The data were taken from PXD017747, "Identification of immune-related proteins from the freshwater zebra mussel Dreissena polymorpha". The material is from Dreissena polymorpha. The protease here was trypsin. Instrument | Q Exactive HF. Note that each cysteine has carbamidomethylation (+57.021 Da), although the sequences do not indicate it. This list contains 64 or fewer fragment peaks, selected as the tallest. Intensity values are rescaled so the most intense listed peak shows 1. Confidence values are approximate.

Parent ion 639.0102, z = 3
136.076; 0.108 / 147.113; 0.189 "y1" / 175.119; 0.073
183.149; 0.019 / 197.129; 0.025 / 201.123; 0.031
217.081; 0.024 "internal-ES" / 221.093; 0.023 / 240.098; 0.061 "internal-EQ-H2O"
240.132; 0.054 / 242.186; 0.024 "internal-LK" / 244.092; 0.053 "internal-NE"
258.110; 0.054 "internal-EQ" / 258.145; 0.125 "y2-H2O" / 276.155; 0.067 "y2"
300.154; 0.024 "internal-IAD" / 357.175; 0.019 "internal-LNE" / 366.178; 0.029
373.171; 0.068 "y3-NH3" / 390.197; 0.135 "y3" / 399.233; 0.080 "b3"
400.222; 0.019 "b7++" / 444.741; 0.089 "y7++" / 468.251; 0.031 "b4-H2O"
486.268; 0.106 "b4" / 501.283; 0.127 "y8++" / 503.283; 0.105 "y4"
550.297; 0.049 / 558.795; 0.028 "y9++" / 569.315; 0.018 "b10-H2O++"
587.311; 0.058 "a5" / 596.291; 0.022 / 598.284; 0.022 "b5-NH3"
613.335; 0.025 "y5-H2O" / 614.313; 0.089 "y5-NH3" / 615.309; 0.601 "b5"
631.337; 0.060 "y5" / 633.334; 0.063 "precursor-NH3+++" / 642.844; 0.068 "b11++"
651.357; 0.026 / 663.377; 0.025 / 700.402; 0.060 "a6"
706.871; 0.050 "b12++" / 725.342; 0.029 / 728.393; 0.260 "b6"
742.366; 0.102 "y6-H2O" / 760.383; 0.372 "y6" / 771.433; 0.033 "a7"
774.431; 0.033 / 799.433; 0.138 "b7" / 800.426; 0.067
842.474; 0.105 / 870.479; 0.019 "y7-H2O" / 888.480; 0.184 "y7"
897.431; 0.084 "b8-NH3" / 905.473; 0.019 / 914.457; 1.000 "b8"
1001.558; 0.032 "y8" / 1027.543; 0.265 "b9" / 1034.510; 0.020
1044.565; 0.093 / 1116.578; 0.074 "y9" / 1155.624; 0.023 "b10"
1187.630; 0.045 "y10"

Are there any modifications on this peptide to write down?
No reportable modification.

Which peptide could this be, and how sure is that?
* RLESEIADLKEQLNEK (very strong, 99%)
Another precursor seems to contribute: LHDIAIQSEMSSSPVAVK (3+), giving 366.178 -> b3, 550.297 -> b5, 663.377 -> b6, 774.431 -> y8, 905.473 -> y9, 1034.510 -> y10